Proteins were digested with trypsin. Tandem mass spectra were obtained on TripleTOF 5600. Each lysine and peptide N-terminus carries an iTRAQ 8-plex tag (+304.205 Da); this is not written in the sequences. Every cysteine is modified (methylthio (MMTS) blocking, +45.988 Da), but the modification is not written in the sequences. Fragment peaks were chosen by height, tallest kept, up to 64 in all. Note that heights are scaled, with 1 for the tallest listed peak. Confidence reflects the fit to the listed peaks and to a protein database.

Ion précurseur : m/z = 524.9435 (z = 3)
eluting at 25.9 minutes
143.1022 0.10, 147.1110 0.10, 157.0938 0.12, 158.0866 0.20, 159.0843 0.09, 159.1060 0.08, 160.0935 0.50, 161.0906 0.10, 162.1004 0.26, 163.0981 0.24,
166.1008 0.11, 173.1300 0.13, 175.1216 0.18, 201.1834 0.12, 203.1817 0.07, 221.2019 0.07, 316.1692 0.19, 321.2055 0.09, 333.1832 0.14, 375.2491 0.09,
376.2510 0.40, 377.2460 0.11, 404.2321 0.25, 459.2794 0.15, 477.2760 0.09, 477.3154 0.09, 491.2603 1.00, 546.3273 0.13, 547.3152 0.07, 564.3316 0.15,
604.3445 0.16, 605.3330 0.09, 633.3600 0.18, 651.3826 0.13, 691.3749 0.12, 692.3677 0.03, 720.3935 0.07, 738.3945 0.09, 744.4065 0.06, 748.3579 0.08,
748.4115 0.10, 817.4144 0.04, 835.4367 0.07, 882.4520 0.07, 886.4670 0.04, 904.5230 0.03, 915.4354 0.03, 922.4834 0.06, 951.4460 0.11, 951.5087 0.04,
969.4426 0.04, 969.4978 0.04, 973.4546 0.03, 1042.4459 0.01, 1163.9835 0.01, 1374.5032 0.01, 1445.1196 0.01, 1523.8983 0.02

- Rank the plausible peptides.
  ATSSSSGSLSATGR, 99%

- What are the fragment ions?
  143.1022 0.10 unknown, 147.1110 0.10 unknown, 157.0938 0.12 unknown, 158.0866 0.20 unknown, 159.0843 0.09 unknown, 159.1060 0.08 unknown, 160.0935 0.50 unknown, 161.0906 0.10 unknown, 162.1004 0.26 unknown, 163.0981 0.24 unknown,
166.1008 0.11 unknown, 173.1300 0.13 unknown, 175.1216 0.18 y1, 201.1834 0.12 unknown, 203.1817 0.07 unknown, 221.2019 0.07 unknown, 316.1692 0.19 y3-NH3, 321.2055 0.09 unknown, 333.1832 0.14 y3, 375.2491 0.09 unknown,
376.2510 0.40 b1, 377.2460 0.11 unknown, 404.2321 0.25 y4, 459.2794 0.15 b2-H2O, 477.2760 0.09 unknown, 477.3154 0.09 unknown, 491.2603 1.00 y5, 546.3273 0.13 b3-H2O, 547.3152 0.07 unknown, 564.3316 0.15 b3,
604.3445 0.16 y6, 605.3330 0.09 unknown, 633.3600 0.18 b4-H2O, 651.3826 0.13 unknown, 691.3749 0.12 y7, 692.3677 0.03 unknown, 720.3935 0.07 b5-H2O, 738.3945 0.09 b5, 744.4065 0.06 unknown, 748.3579 0.08 unknown,
748.4115 0.10 y8, 817.4144 0.04 y9-H2O, 835.4367 0.07 y9, 882.4520 0.07 b7, 886.4670 0.04 unknown, 904.5230 0.03 unknown, 915.4354 0.03 unknown, 922.4834 0.06 unknown, 951.4460 0.11 unknown, 951.5087 0.04 unknown,
969.4426 0.04 unknown, 969.4978 0.04 b8, 973.4546 0.03 unknown, 1042.4459 0.01 unknown, 1163.9835 0.01 unknown, 1374.5032 0.01 unknown, 1445.1196 0.01 unknown, 1523.8983 0.02 unknown

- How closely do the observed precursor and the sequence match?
  Referenced to the computed m/z of 524.9425, the error is +1.8 ppm.

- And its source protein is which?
  Lamin-B2 (LMNB2, Q03252), residues 417 to 430.

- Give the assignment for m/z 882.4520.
  You are looking at b7 at m/z 882.4520, which corresponds to the first 7 residues (ATSSSSG), charge 1+.

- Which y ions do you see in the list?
  y1, y3, y4, y5, y6, y7, y8 and y9.